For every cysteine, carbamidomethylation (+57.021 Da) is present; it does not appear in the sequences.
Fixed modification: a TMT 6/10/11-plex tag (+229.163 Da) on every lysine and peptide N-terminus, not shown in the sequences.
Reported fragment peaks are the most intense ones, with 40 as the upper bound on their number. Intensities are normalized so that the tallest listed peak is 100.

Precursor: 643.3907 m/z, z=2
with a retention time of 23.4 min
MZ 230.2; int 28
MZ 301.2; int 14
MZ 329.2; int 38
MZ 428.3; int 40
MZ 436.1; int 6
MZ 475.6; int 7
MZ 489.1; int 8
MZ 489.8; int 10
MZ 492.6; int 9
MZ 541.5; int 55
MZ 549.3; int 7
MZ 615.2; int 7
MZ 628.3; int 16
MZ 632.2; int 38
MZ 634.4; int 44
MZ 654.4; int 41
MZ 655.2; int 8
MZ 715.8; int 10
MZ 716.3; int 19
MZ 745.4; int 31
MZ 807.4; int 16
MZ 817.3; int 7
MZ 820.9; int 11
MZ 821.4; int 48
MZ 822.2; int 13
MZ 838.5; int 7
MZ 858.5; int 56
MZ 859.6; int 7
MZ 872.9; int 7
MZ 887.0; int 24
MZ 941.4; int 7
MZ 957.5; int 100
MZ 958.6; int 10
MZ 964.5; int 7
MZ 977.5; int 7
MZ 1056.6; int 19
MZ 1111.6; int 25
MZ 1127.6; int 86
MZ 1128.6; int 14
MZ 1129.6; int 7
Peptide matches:
* VVILPSSGER - 99%
Formula: C54[13C]4H101N14[15N]O17
Calculated monoisotopic mass: 1284.7604 Da
Mass error: +5.0 ppm
Species: Escherichia coli
Interpreted peaks:
MZ 230.2; int 28; label ?
MZ 301.2; int 14; label a1
MZ 329.2; int 38; label b1
MZ 428.3; int 40; label b2
MZ 436.1; int 6; label ?
MZ 475.6; int 7; label ?
MZ 489.1; int 8; label ?
MZ 489.8; int 10; label ?
MZ 492.6; int 9; label ?
MZ 541.5; int 55; label b3
MZ 549.3; int 7; label ?
MZ 615.2; int 7; label y6-NH3
MZ 628.3; int 16; label ?
MZ 632.2; int 38; label y6
MZ 634.4; int 44; label parent-H2O^2
MZ 654.4; int 41; label b4
MZ 655.2; int 8; label b4 isotope
MZ 715.8; int 10; label ?
MZ 716.3; int 19; label ?
MZ 745.4; int 31; label y7
MZ 807.4; int 16; label ?
MZ 817.3; int 7; label ?
MZ 820.9; int 11; label ?
MZ 821.4; int 48; label ?
MZ 822.2; int 13; label ?
MZ 838.5; int 7; label b6
MZ 858.5; int 56; label y8
MZ 859.6; int 7; label y8 isotope
MZ 872.9; int 7; label ?
MZ 887.0; int 24; label ?
MZ 941.4; int 7; label ?
MZ 957.5; int 100; label y9
MZ 958.6; int 10; label y9 isotope
MZ 964.5; int 7; label b8-H2O
MZ 977.5; int 7; label ?
MZ 1056.6; int 19; label ?
MZ 1111.6; int 25; label b9
MZ 1127.6; int 86; label ?
MZ 1128.6; int 14; label ?
MZ 1129.6; int 7; label ?

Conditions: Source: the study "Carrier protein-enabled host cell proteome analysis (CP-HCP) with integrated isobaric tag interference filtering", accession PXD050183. The analysed material came from Escherichia coli. Experimental condition: strain: DH5-alpha; material: cell lysate digest; medium: LB broth. enzyme=trypsin. Instrument: Orbitrap Fusion; fragmentation: CID. Fragment tolerance: 0.5 m/z.